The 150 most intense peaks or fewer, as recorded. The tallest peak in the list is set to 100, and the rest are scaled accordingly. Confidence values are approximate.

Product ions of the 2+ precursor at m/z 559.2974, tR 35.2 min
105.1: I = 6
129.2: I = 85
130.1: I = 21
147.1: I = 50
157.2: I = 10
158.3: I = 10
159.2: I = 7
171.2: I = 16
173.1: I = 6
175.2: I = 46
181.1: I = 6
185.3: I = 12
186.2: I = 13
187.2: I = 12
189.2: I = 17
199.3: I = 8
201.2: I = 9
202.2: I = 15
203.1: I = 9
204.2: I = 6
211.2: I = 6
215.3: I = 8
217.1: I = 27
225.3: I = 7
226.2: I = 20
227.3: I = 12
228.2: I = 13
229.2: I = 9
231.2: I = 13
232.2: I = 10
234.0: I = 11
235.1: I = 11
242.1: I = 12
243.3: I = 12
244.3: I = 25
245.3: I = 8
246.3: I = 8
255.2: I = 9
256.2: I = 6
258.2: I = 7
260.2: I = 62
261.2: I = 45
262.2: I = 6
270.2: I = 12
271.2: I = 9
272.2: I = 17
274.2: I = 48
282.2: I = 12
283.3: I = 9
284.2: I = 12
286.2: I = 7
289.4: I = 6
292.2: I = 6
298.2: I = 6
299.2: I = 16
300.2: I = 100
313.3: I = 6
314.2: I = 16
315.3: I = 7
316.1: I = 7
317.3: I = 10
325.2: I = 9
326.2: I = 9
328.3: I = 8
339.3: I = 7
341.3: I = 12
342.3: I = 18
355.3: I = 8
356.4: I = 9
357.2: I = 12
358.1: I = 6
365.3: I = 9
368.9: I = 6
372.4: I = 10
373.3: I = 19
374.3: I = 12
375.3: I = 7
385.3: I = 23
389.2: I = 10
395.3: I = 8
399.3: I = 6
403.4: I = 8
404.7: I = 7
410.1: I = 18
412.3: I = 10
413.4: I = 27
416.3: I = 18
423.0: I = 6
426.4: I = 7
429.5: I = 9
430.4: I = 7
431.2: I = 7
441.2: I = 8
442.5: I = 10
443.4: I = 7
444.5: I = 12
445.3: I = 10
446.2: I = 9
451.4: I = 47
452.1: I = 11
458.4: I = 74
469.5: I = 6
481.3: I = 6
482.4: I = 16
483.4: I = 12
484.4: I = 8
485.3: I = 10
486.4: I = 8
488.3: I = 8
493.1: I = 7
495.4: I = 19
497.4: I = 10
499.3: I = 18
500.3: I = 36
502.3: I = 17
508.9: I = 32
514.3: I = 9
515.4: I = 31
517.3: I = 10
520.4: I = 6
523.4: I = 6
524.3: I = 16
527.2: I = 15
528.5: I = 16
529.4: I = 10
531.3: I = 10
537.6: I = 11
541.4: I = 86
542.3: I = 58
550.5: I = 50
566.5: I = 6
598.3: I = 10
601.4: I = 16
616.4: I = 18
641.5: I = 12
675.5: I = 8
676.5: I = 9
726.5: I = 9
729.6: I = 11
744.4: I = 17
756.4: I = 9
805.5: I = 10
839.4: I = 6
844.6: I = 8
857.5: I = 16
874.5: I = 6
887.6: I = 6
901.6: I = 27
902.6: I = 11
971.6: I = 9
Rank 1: TDGDKVQINK
Match probability: 99%
Monoisotopic mass: 1116.5775 Da
Explained intensity: 19%
Cleavages seen: 9 of 9
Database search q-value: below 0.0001
Measured neutral mass: 1116.580 Da
Stretches of unproven order: none
Annotation:
ion	m/z
y1 +K	147.1
y4 +QIN	502.3
y5 +V	601.4
y7 +DK	844.6
y8 +G	901.6
y8++	451.4
y9++ +D	508.9
b2 +TD	217.1
b3 +G	274.2
b4 +D	389.2
b5 +K	517.3
b6 +V	616.4
b7 +Q	744.4
b8 +I	857.5
b9 +N	971.6
y3-NH3	357.2
b6-H2O	598.3
b8-H2O	839.4
prec-H2O++	550.5
y8 M+1	902.6

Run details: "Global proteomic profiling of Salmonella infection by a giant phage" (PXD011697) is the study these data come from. The sample material stems from Salmonella phage SPN3US. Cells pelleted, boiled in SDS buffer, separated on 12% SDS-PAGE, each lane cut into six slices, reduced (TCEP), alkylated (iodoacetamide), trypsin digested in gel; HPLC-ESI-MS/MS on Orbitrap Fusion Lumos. Experimental condition: material: cells; medium: M9CA medium with glucose. The protease here was trypsin. The experiment used Orbitrap Fusion Lumos as its mass spectrometer. Fragment masses are of low resolution, good to about 0.5 m/z.